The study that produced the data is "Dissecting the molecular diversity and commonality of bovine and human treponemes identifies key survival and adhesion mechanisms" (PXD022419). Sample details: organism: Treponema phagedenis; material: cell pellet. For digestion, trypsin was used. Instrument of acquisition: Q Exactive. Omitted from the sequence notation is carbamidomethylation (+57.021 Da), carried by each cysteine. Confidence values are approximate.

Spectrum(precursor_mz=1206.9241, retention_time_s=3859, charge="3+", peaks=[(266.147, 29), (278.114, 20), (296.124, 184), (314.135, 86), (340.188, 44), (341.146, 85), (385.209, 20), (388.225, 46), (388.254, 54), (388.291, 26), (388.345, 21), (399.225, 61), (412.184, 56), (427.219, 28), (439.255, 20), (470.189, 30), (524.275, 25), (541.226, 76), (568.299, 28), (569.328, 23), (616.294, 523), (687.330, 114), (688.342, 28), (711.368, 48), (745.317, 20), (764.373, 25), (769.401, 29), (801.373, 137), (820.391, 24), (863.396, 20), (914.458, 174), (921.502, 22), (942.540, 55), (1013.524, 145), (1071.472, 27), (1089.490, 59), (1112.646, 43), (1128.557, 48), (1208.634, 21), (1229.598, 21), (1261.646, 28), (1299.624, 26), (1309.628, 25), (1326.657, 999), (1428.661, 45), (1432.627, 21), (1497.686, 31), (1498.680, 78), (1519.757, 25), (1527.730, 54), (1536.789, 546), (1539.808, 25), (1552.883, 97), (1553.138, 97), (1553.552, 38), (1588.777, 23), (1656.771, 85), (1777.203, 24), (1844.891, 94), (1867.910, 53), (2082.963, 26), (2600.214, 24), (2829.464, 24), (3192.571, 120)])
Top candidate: ESPLPENAEGFSKEPIEVEPLPTDVLNAPQDEK
How sure: 90%
Modified residues: none
Precursor mass error: -3.3 ppm
Backbone bonds with an ion: 12 of 32
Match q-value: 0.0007
Order not fixed by the main ion series: E1-P3, E6-E19, P20-L21, P29-K33
Assignments: {"y_5": 616.294, "y_6": 687.330, "y_7": 801.373, "y_8": 914.458, "y_9": 1013.524, "y_10": 1128.557, "y_11": 1229.598, "y_12": 1326.657, "y_14": 1536.789, "y_29": 3192.571, "b_3": 314.135, "b_4": 427.219, "b_5": 524.275, "b_19": 2082.963, "y_12-NH3": 1309.628, "y_13-H2O^2": 711.368, "y_14-NH3": 1519.757, "b_3-H2O": 296.124, "b_8-H2O": 820.391, "b_14-H2O": 1497.686, "b_14-NH3": 1498.680, "a_4": 399.225, "int LPE": 340.188, "int PEN": 341.146, "int PENA": 412.184, "int PIEV": 439.255, "int PQDE": 470.189, "int PENAE": 541.226, "int PIEVE": 568.299}